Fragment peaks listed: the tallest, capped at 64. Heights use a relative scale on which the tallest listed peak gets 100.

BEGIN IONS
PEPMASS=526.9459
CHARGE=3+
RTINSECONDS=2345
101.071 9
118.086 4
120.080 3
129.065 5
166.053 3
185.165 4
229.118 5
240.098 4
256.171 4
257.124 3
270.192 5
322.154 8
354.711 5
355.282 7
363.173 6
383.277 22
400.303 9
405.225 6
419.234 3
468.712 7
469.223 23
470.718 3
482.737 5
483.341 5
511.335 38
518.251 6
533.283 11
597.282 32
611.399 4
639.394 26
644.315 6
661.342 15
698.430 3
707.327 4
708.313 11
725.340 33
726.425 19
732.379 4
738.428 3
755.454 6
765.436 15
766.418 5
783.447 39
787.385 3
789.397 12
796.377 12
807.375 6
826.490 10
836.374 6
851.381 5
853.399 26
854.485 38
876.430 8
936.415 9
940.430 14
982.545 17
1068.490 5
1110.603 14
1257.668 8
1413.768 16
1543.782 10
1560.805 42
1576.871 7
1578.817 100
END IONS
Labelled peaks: 166.053: y1 +M[Oxidation], 322.154: y2 +R, 469.223: y3 +F, 597.282: y4 +Q, 725.340: y5 +Q, 363.173: y5²⁺, 796.377: y6 +A, 853.399: y7 +G, 940.430: y8 +S, 470.718: y8²⁺, 1068.490: y9 +Q, 270.192: b2 +RL, 383.277: b3 +L, 511.335: b4 +Q, 256.171: b4²⁺, 639.394: b5 +Q, 726.425: b6 +S, 783.447: b7 +G, 854.485: b8 +A, 982.545: b9 +Q, 1110.603: b10 +Q, 1257.668: b11 +F, 1413.768: b12 +R, 405.225: y3-CH4SO, 533.283: y4-CH4SO, 661.342: y5-CH4SO, 708.313: y5-NH3, 732.379: y6-CH4SO, 789.397: y7-CH4SO, 836.374: y7-NH3, 876.430: y8-CH4SO, 354.711: b6-H2O²⁺, 765.436: b7-H2O, 766.418: b7-NH3, 419.234: b8-NH3²⁺, 355.282: a3, 483.341: a4, 611.399: a5, 698.430: a6, 755.454: a7, 826.490: a8, 1578.817: precursor, 129.065: internal GA, 257.124: internal QQ, 101.071: Q immonium, 120.080: F immonium
Plausible peptides:
- RLLQQSGAQQFRM[Oxidation] [0.99]
Modifications: oxidation on M13; Calculated mass: 1577.8096 Da; Error: +3.9 ppm; Intensity explained: 83%; Bonds covered: 11 of 12; From protein: UAP56-interacting factor (FYTTD1, Q96QD9); Residues: 56-68; Species: Homo sapiens; Observed mass: 1577.816 Da

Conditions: Source species: Homo sapiens. The sample: run type: fraction series; strain: SK-N-MC expressing HLA-A*02:01; material: cells; health: Ewing sarcoma; treatment: untreated; extract: HLA class I peptides (bb7.2 immunoprecipitation); fraction: 10. The peptides went into the measurement without being digested by a protease. Mass spectrometer: Orbitrap Fusion.